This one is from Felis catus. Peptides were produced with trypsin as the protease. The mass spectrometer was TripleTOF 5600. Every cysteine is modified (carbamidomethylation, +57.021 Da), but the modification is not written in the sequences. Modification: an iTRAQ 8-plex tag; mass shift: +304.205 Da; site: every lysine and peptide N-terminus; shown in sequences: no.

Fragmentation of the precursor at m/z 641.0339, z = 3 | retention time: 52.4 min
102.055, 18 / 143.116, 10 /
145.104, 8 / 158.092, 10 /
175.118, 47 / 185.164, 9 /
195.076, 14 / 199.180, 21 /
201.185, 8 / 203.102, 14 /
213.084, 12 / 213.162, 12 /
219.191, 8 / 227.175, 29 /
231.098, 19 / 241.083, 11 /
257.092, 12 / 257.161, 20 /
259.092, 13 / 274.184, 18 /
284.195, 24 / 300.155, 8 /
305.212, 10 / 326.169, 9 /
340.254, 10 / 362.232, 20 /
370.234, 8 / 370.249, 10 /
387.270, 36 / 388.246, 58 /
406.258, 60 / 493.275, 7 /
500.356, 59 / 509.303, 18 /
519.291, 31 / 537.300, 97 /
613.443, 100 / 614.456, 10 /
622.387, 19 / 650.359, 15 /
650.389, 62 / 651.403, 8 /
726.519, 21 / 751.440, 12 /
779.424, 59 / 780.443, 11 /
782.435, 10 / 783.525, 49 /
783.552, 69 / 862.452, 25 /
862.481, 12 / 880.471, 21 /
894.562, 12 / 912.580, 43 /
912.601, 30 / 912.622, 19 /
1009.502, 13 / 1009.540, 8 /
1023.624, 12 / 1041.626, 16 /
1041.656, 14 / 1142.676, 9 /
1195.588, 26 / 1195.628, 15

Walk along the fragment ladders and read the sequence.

For precursor m/z 641.0339 and charge 3+: neutral mass 1920.080 Da.

y ions in order from the C-terminus, measured from water plus a proton (19.018):
y1 175.118: +156.100 = R
y2 274.184: +99.066 = V
y3 387.270: +113.086 = L/I
y4 500.356: +113.086 = L/I
y5 613.443: +113.087 = L/I
y6 726.519: +113.076 = L/I
y7 783.552: +57.033 = G
y8 912.580: +129.028 = E
y9 1041.626: +129.046 = E
y10 1142.676: +101.050 = T
Subtracting the last y ion from MH+: 778.41 = a gap (residues unknown)

Here is the b series, read from the N-terminus and starting from a proton (1.007):
b1 406.258: +405.251 = T with the terminal +304.21
b2 537.300: +131.042 = M
b3 650.389: +113.089 = L/I
b4 779.424: +129.035 = E
b5 880.471: +101.047 = T
b6 1009.502: +129.031 = E

Result: TMLETEEGILLLVR, 1920.091 Da (calculated). The steps do not tell L from I, so the letters chosen there are not shown by the ladders.

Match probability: 0.99
Labelled peaks:
- imm(E), 102.055
- y1-NH3, 158.092
- y1, 175.118
- internal-IL-CO, 199.180
- internal-ET-CO, 203.102
- internal-ET-H2O, 213.084
- internal-IL, 227.175
- internal-ET, 231.098
- internal-EE-H2O, 241.083
- y2-NH3, 257.161
- internal-EE, 259.092
- y2, 274.184
- internal-GIL, 284.195
- internal-EGI, 300.155
- cleaved tag, 305.212
- y3-NH3, 370.249
- y3, 387.270
- b1, 406.258
- y4, 500.356
- a2, 509.303
- b2-H2O, 519.291
- b2, 537.300
- y5, 613.443
- a3, 622.387
- b3, 650.389
- y6, 726.519
- b4, 779.424
- y7, 783.552
- b5-H2O, 862.452
- b5, 880.471
- y8-H2O, 894.562
- y8, 912.580
- b6, 1009.502
- y9-H2O, 1023.624
- y9, 1041.626
- y10, 1142.676
- b8, 1195.588